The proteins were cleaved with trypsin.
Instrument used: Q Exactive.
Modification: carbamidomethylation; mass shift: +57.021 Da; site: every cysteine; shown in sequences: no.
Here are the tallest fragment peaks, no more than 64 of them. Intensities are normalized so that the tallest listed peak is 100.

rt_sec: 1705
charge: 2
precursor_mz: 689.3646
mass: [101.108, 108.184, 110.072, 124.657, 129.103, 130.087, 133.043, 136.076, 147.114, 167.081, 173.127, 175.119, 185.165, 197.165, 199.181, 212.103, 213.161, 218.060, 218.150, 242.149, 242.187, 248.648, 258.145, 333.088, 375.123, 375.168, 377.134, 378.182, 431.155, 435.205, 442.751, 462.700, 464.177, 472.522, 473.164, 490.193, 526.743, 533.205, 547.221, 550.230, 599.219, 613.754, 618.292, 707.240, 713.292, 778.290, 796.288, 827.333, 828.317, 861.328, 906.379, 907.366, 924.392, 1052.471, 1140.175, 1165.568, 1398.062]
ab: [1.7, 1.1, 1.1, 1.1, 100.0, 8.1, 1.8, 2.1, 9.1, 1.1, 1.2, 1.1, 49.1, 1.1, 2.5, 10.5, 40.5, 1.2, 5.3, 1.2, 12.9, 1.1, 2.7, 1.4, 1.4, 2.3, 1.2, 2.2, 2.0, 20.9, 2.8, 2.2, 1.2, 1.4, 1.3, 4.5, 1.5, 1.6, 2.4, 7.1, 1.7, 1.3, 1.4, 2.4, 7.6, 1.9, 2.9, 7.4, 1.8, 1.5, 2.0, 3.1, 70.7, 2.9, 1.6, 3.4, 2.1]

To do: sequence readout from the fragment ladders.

From precursor m/z 689.3646 and charge 2+, the neutral mass comes to 1376.715 Da.

We read the y series from the C-terminus, starting from water plus a proton (19.018):
y1 147.114: +128.096 = K
y2 218.150: +71.036 = A
y3 378.182: +160.032 = C(+57.02)
y4 435.205: +57.023 = G
y5 550.230: +115.025 = D
y6 713.292: +163.062 = Y
y7 827.333: +114.041 = N
y8 924.392: +97.059 = P
y9 1052.471: +128.079 = K
y10 1165.568: +113.097 = L/I
From the final y ion to the full peptide (MH+): 212.15 = a gap that fits L/I + V (order open)

Sequence with mass gaps: {212.15}LKPNYDGCAK. Each L may be isoleucine.

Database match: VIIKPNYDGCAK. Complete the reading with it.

212.15 = VI (calculated 212.152)
Its calculated mass is 1376.712 Da, and the precursor gives 1376.715.

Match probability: 0.99
Fragment assignments: 147.114 (y1 +K) | 218.150 (y2 +A) | 378.182 (y3 +C) | 435.205 (y4 +G) | 550.230 (y5 +D) | 713.292 (y6 +Y) | 827.333 (y7 +N) | 924.392 (y8 +P) | 462.700 (y8 2+) | 1052.471 (y9 +K) | 526.743 (y9 2+) | 1165.568 (y10 +I) | 213.161 (b2 +VI) | 129.103 (y1-H2O) | 130.087 (y1-NH3) | 533.205 (y5-NH3) | 906.379 (y8-H2O) | 907.366 (y8-NH3) | 185.165 (a2) | 212.103 (int PN) | 218.060 (int GC) | 242.187 (int IK) | 333.088 (int DGC) | 375.168 (int PNY) | 490.193 (int PNYD) | 101.108 (K immonium) | 133.043 (C(cam) immonium) | 136.076 (Y immonium)